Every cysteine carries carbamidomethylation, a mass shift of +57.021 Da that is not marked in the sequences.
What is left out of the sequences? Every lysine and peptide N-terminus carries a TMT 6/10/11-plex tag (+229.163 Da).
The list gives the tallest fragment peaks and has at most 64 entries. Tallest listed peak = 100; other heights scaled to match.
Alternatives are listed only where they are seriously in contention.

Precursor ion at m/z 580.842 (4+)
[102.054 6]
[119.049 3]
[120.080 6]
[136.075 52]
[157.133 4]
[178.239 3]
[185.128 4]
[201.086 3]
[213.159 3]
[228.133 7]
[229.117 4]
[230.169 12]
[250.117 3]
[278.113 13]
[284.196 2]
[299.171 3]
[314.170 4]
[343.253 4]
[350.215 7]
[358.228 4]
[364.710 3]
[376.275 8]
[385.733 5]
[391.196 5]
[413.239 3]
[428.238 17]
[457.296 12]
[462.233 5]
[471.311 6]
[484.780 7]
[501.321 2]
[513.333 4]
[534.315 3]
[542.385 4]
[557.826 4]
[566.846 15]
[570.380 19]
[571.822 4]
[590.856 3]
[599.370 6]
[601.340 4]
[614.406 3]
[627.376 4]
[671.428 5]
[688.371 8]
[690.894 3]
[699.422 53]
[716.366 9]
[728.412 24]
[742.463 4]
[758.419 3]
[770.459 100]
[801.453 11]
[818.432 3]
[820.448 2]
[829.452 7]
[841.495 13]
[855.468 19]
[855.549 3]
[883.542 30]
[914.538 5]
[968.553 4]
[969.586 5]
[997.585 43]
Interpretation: QIQELVEAIVLPMNHK, 0.99
PTMs: only the fixed ones; Formula: C99[13C]8H180N24[15N]2O28S; Monoisotopic mass: 2319.3390 Da; Bond coverage: 14 of 15; Organism: Felis catus; Observed mass: 2319.339 Da
What each peak is: 376.28 [y(1)]; 513.33 [y(2)]; 627.38 [y(3)]; 758.42 [y(4)]; 855.47 [y(5)]; 428.24 [y(5)++]; 968.55 [y(6)]; 484.78 [y(6)++]; 534.32 [y(7)++]; 590.86 [y(8)++]; 690.89 [y(10)++]; 358.23 [b(1)]; 471.31 [b(2)]; 599.37 [b(3)]; 728.41 [b(4)]; 841.50 [b(5)]; 102.05 [E immonium]; 230.17 [intact tag]

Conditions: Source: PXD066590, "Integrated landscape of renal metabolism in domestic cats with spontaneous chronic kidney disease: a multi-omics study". Species sampled: Felis catus. Conditions of this sample: material: kidney cortex. Digest: trypsin. Acquisition instrument: Orbitrap Fusion Lumos.